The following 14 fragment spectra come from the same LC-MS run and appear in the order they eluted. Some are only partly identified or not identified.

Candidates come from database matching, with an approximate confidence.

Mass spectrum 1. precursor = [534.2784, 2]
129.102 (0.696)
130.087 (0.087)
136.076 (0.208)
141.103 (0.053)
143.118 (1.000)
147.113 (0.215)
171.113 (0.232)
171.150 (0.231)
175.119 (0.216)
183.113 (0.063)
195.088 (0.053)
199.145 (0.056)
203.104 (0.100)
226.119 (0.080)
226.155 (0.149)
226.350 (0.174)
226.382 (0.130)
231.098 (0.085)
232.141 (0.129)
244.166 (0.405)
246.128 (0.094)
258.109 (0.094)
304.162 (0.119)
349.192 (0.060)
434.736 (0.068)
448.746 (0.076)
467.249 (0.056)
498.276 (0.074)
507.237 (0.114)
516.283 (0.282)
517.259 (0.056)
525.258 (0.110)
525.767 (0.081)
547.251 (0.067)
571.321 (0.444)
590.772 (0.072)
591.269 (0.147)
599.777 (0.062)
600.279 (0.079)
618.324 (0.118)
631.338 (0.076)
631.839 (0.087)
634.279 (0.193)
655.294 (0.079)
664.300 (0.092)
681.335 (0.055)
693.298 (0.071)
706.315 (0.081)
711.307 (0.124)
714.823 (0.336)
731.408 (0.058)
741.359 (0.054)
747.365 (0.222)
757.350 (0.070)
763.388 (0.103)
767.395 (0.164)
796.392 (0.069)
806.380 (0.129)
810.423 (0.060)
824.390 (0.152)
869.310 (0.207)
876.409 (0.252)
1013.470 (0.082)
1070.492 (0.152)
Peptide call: SGIDHNSIPK
ID confidence: highly likely
Order not fixed by the main ion series: S1-S7
Ions assigned:
y1-18: 129.10
y2: 244.17
y1: 147.11
b8: 824.39
y2-18: 226.16
b8-18: 806.38
b7: 711.31
y1-17: 130.09
prec-17^2: 525.77
b7-18: 693.30
a8: 796.39
Further peaks fit a co-eluting peptide: AVTEQGHELSNEER (3+), giving b2 171.11, y1 175.12, y2 304.16, y4 547.25, y5 634.28, y6 747.37, y7 876.41, y8 1013.47, y9 1070.49

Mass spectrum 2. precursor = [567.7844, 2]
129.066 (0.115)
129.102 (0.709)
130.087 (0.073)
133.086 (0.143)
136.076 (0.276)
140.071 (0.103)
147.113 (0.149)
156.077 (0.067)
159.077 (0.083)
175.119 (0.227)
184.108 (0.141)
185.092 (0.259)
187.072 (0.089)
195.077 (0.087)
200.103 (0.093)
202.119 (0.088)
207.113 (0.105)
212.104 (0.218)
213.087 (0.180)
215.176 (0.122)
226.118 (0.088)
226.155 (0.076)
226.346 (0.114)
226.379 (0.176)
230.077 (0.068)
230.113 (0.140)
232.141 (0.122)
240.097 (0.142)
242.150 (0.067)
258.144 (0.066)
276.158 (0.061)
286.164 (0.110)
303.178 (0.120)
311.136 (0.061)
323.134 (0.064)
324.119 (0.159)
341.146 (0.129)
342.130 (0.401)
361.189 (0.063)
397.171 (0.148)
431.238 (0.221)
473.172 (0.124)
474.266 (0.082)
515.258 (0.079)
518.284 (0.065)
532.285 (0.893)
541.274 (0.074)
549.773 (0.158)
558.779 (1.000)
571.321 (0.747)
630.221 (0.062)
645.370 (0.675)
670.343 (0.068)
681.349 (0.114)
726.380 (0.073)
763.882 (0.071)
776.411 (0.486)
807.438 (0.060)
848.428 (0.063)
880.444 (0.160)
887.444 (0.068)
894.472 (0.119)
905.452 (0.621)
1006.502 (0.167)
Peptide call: QTEMLTQQR
ID confidence: almost certain
Order not fixed by the main ion series: none
Ions assigned:
prec-18^2: 558.78
y4: 532.29
y5: 645.37
y7: 905.45
y6: 776.41
b3-17: 342.13
y1: 175.12
y3: 431.24
b2-18: 212.10
b2-17: 213.09
y8: 1006.50
b2: 230.11
b3-18: 341.15
b4-17: 473.17
y2: 303.18
a2: 202.12
y4-17: 515.26
y7-18: 887.44

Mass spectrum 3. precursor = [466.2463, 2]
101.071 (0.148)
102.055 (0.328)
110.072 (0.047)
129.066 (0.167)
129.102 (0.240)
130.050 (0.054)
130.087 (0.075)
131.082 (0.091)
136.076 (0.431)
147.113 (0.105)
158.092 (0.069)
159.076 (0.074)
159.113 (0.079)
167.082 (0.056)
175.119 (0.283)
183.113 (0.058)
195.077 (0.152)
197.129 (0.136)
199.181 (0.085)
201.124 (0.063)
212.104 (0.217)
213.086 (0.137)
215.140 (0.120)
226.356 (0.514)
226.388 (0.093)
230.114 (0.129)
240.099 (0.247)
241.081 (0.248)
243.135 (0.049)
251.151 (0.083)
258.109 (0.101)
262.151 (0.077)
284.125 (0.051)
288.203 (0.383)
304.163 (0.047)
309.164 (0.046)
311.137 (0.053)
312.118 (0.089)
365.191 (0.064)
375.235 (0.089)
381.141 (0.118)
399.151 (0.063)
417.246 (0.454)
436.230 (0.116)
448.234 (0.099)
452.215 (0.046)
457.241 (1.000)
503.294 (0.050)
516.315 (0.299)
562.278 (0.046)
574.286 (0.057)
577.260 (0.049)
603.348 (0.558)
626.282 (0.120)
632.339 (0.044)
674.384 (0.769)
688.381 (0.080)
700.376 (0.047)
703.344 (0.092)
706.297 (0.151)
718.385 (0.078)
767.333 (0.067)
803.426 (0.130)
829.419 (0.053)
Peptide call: QEASVELR
ID confidence: almost certain
Order not fixed by the main ion series: none
Ions assigned:
prec-18^2: 457.24
y6: 674.38
y5: 603.35
y3: 417.25
y2: 288.20
Imm-E: 102.06
y4: 516.32
y1: 175.12
b2-17: 241.08
b2-18: 240.10
a1: 101.07
y7: 803.43
a2: 230.11
b6-18: 626.28
internal EL-28: 215.14
b2: 258.11
internal AS-28: 131.08
b3-17: 312.12
internal AS: 159.08
y1-17: 158.09
b4-17: 399.15
b3-18: 311.14
internal EL: 243.14

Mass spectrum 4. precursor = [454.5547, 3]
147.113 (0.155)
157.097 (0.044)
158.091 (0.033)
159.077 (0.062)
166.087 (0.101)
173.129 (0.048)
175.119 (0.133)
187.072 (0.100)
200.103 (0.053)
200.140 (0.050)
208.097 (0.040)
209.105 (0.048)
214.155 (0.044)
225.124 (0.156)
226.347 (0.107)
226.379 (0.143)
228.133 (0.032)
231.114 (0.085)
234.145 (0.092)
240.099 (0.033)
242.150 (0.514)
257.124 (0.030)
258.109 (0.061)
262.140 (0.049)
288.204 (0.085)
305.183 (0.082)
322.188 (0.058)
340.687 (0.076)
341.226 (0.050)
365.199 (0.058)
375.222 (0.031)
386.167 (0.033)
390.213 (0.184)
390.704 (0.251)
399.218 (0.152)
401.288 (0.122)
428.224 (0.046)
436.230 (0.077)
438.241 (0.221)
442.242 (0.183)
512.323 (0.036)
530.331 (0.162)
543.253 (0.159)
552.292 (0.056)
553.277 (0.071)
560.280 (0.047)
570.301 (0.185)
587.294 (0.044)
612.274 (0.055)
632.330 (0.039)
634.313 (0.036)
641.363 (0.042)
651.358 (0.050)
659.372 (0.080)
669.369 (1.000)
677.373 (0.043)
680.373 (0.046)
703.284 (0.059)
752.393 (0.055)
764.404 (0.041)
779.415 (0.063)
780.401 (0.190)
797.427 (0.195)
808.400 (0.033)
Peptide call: ARAEDC(cam)EELLR
ID confidence: highly likely
Order not fixed by the main ion series: A1-E4
Ions assigned:
y4: 530.33
b5: 543.25
y1: 175.12
y3: 401.29
y2: 288.20
y5: 659.37
b6: 703.28
b4: 428.22
y5-18: 641.36
y4-18: 512.32
y1-17: 158.09

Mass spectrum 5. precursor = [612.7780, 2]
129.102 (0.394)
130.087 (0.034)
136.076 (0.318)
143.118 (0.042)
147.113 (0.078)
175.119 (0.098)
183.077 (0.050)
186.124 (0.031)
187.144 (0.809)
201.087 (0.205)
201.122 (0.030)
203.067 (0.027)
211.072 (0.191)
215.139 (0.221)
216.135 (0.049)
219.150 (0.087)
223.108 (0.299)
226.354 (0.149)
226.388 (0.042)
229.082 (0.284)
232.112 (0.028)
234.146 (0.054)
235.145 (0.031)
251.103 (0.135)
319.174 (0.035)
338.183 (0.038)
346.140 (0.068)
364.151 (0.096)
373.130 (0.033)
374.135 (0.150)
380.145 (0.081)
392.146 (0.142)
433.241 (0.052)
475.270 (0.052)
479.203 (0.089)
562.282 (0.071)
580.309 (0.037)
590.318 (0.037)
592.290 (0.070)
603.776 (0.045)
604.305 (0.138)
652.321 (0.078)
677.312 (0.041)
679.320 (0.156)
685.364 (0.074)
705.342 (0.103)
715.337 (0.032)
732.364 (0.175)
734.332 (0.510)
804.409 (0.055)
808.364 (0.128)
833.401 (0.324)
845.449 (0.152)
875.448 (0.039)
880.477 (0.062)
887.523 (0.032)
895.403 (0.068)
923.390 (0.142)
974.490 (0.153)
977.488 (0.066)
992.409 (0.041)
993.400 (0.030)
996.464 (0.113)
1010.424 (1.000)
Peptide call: TLSDESLC(cam)SGR
ID confidence: almost certain
Order not fixed by the main ion series: T1-L2, S9-G10
Ions assigned:
y9: 1010.42
a2: 187.14
b2: 215.14
y6: 679.32
y8: 923.39
y7: 808.36
y1: 175.12
y4: 479.20
y5: 592.29
prec-18^2: 603.78
y9-18: 992.41
y3: 319.17
Further peaks fit a co-eluting peptide: TLKGETTTEAVDAATAEK (3+), giving y1 147.11, y6 590.32, y7 705.34, y8 804.41, y9 875.45

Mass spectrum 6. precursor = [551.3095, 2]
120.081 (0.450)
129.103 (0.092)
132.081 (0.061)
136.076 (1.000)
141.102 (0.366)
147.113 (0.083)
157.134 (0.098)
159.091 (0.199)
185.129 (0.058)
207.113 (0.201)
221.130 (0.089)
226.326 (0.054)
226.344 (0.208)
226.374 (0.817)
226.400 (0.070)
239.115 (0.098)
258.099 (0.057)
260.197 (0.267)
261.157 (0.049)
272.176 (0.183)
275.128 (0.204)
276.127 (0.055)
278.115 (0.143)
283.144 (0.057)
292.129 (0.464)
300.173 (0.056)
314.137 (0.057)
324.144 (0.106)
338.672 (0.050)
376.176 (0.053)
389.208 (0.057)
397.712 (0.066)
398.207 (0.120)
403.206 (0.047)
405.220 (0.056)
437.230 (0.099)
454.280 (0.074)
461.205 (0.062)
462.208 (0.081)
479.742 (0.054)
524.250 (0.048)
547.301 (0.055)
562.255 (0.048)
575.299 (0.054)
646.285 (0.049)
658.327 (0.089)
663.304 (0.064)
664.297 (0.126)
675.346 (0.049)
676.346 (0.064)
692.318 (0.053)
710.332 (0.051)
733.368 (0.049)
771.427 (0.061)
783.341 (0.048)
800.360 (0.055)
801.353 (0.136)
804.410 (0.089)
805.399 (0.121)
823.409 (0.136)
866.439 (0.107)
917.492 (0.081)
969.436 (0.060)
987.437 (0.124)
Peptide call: ALLAC(cam)QGQLK
ID confidence: highly likely
Order not fixed by the main ion series: A1-L2, C5-Q8
Ions assigned:
y2: 260.20
a2: 157.13
y1-18: 129.10
y7: 804.41
y1: 147.11
y8: 917.49
b2: 185.13
y6: 733.37

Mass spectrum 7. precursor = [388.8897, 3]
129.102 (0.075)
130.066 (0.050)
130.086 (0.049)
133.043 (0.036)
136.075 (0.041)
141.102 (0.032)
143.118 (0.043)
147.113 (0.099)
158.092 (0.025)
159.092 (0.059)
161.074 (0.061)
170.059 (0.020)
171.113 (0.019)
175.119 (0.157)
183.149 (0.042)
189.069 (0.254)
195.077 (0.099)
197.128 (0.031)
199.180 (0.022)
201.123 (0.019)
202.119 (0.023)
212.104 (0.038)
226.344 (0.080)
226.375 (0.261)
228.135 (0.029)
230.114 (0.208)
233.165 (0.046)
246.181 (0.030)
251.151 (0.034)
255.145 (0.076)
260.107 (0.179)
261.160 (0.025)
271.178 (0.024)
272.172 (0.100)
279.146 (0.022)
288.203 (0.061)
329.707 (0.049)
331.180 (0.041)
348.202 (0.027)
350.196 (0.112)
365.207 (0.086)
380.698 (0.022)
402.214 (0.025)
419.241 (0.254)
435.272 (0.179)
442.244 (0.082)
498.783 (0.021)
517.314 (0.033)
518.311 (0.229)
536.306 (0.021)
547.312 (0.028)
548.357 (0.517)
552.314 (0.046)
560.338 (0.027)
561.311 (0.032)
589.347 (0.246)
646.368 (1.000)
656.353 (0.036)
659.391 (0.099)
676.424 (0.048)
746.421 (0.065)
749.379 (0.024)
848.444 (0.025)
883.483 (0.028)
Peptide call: APIHWTNVVK
ID confidence: highly likely
Order not fixed by the main ion series: T6-V8
Ions assigned:
b4: 419.24
y1: 147.11
y9^3: 365.21
y7^2: 442.24
y1-18: 129.10
y6: 746.42
Imm-W: 159.09
y1-17: 130.09
a2: 141.10
y2: 246.18
y9^2: 547.31
y7: 883.48
y5: 560.34
y8^2: 498.78
Further peaks fit a co-eluting peptide: MGAVFPR (2+), giving y1 175.12, b2 189.07, b3 260.11, y2 272.17, y4 518.31, y5 589.35, y6 646.37

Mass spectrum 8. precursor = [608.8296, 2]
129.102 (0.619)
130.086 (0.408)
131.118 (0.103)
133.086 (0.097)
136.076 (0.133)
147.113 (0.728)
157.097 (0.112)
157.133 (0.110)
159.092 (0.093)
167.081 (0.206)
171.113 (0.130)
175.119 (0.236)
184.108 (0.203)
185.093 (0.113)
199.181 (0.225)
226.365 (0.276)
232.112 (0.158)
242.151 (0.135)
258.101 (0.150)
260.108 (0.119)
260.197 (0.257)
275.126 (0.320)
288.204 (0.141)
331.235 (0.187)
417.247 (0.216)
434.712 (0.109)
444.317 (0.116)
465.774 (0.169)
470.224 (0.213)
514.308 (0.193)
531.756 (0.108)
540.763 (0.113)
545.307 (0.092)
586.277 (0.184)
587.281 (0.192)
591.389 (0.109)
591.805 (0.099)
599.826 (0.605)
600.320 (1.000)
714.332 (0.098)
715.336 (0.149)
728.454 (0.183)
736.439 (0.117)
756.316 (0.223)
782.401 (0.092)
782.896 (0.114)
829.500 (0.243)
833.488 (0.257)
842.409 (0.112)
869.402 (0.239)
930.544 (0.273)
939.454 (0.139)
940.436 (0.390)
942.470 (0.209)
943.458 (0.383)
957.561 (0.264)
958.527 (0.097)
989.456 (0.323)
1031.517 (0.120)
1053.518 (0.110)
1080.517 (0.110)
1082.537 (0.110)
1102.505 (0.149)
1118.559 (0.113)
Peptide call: QMQTHFLALK
ID confidence: almost certain
Order not fixed by the main ion series: Q1-M2
Ions assigned:
prec-17^2: 600.32
y1: 147.11
y1-18: 129.10
prec-18^2: 599.83
y1-17: 130.09
b8-17: 940.44
y8: 957.56
y2: 260.20
y7: 829.50
b7-17: 869.40
b6-17: 756.32
b8-18^2: 470.22
y3: 331.24
y6: 728.45
a2: 232.11
b8-18: 939.45
b2: 260.11
y4: 444.32
b9-17: 1053.52
b7-18^2: 434.71
y5: 591.39

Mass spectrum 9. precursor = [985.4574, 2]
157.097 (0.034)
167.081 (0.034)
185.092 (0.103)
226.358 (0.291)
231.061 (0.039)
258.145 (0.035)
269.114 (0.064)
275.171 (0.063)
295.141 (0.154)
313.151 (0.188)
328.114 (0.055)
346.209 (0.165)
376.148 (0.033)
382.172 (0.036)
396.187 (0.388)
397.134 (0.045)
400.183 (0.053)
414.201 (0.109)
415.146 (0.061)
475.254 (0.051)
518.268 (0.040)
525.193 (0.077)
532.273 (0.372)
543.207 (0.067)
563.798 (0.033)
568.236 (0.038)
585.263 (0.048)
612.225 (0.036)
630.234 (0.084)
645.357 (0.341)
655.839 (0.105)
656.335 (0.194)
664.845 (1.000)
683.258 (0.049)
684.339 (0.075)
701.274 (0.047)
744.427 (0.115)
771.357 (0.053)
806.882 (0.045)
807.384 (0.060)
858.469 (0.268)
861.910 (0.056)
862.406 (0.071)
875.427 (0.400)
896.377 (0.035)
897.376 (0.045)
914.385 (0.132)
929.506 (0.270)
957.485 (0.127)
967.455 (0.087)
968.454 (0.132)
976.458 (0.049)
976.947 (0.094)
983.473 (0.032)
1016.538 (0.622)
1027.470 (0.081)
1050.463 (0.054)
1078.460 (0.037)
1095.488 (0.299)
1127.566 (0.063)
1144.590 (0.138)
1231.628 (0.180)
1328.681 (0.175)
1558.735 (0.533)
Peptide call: LEDFRVDPPMGEEGNHK
ID confidence: about even
Ions assigned:
b7: 875.43
y10: 1095.49
prec-17^2: 976.95
y14^2 iso1: 807.38
prec-18^2: 976.46
y14^2: 806.88
y10-17: 1078.46

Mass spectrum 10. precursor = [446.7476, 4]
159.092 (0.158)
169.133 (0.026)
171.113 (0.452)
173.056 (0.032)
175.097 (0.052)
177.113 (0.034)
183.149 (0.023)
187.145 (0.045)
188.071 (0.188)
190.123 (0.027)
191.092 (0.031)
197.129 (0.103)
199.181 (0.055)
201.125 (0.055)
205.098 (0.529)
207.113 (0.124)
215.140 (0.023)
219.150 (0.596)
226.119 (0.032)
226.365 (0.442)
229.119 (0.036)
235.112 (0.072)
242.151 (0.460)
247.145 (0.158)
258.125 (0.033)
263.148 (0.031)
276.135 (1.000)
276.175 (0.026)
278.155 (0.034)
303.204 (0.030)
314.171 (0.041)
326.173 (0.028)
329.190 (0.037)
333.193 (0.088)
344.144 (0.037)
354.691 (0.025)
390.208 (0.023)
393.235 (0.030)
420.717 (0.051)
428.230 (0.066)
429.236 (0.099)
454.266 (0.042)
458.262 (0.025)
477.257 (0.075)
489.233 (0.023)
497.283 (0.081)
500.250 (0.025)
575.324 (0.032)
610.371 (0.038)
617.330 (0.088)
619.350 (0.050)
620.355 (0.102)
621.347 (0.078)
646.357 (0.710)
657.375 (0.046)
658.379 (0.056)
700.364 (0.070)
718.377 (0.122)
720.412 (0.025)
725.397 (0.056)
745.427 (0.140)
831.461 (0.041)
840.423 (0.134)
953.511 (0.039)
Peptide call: KPIDYTILDDIGHGVK
ID confidence: highly likely
Order not fixed by the main ion series: K1-D4, G12-H13, G14-K16
Ions assigned:
y8: 840.42
b6: 718.38
b5: 617.33
y5: 497.28
y9^2: 477.26
b6-18: 700.36
y7: 725.40
y8^2: 420.72
b4: 454.27
b7: 831.46
y9: 953.51
y6: 610.37
y11-18^2: 575.32
y3: 303.20
y7-17^2: 354.69

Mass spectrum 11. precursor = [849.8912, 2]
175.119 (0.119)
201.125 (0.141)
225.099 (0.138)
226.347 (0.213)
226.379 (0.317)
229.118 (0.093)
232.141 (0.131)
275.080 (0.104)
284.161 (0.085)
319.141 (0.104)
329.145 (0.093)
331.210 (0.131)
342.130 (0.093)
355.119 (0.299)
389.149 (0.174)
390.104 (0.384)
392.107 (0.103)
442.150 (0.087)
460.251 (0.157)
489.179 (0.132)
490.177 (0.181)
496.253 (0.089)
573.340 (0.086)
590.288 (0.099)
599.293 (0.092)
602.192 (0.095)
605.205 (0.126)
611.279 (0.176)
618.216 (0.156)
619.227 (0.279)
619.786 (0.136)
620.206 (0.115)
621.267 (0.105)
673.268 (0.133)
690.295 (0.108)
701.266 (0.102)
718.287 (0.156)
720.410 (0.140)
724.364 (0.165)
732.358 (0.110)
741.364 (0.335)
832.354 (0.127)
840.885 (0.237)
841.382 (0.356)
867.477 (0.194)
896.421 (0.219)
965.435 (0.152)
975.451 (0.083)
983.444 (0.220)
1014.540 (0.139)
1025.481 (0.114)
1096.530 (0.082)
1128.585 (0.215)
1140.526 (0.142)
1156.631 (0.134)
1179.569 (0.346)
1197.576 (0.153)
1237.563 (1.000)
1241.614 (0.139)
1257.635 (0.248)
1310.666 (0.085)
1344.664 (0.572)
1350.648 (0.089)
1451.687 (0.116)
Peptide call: C(cam)GHSENFFFIEVGR
ID confidence: almost certain
Order not fixed by the main ion series: C1-G2
Ions assigned:
y11: 1344.66
prec-17^2: 841.38
y12^2: 741.36
b3: 355.12
y10: 1257.64
prec-18^2: 840.89
y9: 1128.59
y7: 867.48
y4: 460.25
y6: 720.41
y8: 1014.54
y2: 232.14
y3: 331.21
y1: 175.12
y12-18^2: 732.36
b4: 442.15
y5: 573.34
Further peaks fit a co-eluting peptide: HSTGIDIGDSLTIPDEFTEDEKK (3+), giving b2 225.10, b5 496.25, b6 611.28, b7 724.36, b10 983.44, y8 1025.48, b11 1096.53, b12 1197.58, y10 1237.56, b13 1310.67, y11 1350.65, y12 1451.69

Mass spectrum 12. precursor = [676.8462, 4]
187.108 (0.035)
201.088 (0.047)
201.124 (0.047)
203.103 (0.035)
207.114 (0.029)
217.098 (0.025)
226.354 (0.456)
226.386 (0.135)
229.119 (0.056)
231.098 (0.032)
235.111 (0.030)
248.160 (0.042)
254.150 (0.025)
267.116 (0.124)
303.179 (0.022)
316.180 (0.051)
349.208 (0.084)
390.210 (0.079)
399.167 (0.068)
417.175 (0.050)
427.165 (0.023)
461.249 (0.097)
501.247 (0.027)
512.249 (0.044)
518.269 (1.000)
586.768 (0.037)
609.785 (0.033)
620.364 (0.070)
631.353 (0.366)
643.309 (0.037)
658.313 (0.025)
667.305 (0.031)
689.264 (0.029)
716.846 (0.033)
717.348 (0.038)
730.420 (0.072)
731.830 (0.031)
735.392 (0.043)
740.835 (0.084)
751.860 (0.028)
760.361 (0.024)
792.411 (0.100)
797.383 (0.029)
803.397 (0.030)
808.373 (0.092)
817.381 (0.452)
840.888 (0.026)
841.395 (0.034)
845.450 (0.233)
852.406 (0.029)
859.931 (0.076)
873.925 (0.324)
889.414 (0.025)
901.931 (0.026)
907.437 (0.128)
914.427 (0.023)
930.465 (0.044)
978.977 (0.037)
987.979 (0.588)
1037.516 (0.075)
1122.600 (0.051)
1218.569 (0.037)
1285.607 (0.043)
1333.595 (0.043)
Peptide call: ATVTQMEHHHLFSNILDVLGASQR
ID confidence: almost certain
Order not fixed by the main ion series: A1-H10, Q23-R24
Ions assigned:
y5: 518.27
b17^2: 987.98
b14^2: 817.38
y6: 631.35
b15^2: 873.93
y8: 845.45
y4: 461.25
b14-18^2: 808.37
y3: 390.21
b18^2: 1037.52
y7: 730.42
internal LD: 229.12
y6^2: 316.18
internal TV: 201.12
b16^2: 930.47
b11: 1285.61
b12^2 iso1: 717.35
b11^2: 643.31
b17-18^2: 978.98
b10^2: 586.77
b12^2: 716.85
y5-17: 501.25
b3-18: 254.15
b13^2: 760.36
y2: 303.18

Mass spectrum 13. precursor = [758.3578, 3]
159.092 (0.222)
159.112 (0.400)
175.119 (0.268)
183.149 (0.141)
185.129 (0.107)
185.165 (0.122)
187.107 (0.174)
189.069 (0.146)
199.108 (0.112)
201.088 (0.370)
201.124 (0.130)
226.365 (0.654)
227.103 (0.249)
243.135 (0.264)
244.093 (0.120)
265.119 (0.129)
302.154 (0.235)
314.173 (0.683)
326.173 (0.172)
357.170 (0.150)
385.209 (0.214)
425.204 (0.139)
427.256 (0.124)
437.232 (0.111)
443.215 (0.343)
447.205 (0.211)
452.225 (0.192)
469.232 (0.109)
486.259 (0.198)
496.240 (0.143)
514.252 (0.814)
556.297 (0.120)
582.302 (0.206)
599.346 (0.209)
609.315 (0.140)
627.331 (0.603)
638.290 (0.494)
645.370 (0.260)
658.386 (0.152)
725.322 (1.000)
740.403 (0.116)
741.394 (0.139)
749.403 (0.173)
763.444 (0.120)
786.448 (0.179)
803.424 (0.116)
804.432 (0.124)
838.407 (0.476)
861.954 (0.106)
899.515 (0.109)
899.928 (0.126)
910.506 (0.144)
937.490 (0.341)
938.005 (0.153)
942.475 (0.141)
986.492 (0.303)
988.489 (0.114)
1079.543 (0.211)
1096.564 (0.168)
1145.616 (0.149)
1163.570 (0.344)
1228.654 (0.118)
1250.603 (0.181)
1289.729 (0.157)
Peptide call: SVTGTPYWMSPEVISGEGYGR
ID confidence: highly likely
Order not fixed by the main ion series: S1-V2, T3-M9, P11-V13, G16-E17, G18-G20
Ions assigned:
y7: 725.32
y6: 638.29
y8: 838.41
a2: 159.11
y11: 1163.57
y1: 175.12
Imm-W: 159.09
internal PYW: 447.21
y4: 452.23
y12: 1250.60
b2: 187.11
internal PEV: 326.17
internal GEG: 244.09

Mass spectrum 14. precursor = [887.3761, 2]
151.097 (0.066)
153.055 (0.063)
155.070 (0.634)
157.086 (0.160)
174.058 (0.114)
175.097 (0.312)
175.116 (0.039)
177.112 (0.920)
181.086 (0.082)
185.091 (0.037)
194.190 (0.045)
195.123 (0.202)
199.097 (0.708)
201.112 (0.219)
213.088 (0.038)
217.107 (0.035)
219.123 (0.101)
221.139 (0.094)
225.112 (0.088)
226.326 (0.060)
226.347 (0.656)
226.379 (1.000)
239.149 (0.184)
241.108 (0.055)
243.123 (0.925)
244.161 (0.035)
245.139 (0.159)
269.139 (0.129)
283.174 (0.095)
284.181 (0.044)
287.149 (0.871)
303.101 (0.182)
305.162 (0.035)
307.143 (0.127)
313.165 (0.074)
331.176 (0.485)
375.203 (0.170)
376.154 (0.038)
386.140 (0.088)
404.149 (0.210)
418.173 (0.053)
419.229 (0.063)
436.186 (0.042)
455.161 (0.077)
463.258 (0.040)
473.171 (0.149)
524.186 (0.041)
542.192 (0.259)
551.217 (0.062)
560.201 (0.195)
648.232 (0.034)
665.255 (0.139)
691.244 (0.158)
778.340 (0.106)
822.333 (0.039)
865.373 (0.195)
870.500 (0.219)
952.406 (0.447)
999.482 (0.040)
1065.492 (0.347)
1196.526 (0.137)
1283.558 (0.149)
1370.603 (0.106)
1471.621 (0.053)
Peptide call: (ac)-METSSMLSSLNDEC(cam)K
ID confidence: highly likely
Order not fixed by the main ion series: C14-K15
Ions assigned:
y8: 952.41
y9: 1065.49
b3: 404.15
b5-18: 560.20
y7: 865.37
b2: 303.10
b6-18: 691.24
y11: 1283.56
b4-18: 473.17
y5: 665.26
y10: 1196.53
y2: 307.14
b1: 174.06
y12: 1370.60
y6: 778.34
b3-18: 386.14
y4: 551.22
y3-18: 418.17
y3: 436.19
b7: 822.33
a3: 376.15
y5-17: 648.23

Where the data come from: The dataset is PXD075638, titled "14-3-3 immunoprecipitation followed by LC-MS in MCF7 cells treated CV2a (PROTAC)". The sample was prepared from Homo sapiens. The sample: strain: MCF7; material: cells; extract: pan-14-3-3 immunoprecipitation. Digestion was done with trypsin. The spectra come from Orbitrap Exploris 480, and fragmentation was by HCD.